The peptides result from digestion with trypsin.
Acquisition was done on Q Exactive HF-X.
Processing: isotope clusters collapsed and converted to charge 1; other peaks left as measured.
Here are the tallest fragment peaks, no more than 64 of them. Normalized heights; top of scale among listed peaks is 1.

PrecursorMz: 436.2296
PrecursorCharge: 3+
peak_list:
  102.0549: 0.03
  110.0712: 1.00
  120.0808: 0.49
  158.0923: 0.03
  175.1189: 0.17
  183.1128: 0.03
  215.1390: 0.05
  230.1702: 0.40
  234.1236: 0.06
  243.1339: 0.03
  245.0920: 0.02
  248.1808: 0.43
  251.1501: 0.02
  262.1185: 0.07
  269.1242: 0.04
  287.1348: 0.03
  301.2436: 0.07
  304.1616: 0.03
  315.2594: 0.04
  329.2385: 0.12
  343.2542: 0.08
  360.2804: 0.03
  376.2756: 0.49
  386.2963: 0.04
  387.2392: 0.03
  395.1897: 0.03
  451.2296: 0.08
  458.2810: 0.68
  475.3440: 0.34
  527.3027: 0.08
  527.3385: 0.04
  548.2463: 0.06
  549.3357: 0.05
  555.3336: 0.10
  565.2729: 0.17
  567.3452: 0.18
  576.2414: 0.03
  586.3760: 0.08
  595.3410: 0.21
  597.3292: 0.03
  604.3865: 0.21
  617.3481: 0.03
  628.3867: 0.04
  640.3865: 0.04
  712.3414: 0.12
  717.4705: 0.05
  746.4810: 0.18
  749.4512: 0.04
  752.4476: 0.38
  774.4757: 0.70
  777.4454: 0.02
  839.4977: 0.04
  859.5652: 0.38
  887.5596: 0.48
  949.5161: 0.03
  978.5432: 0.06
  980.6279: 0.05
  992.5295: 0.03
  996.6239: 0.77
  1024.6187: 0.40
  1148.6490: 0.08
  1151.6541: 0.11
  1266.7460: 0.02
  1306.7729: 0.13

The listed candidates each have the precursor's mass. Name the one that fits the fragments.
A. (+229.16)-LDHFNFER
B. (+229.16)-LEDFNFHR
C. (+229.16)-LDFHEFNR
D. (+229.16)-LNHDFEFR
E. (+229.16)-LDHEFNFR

The answer is A. Number of matched b and y ions: 8 for A, 2 for B, 4 for C, 3 for D and 5 for E.

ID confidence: 0.99
Annotated peaks: 175.12 y(1), 304.16 y(2), 451.23 y(3), 565.27 y(4), 712.34 y(5), 343.25 b(1), 458.28 b(2), 595.34 b(3), 158.09 y(1)-NH3, 287.13 y(2)-NH3, 548.25 y(4)-NH3, 315.26 a(1), 567.35 a(3), 102.05 imm E, 110.07 imm H, 120.08 imm F, 230.17 whole tag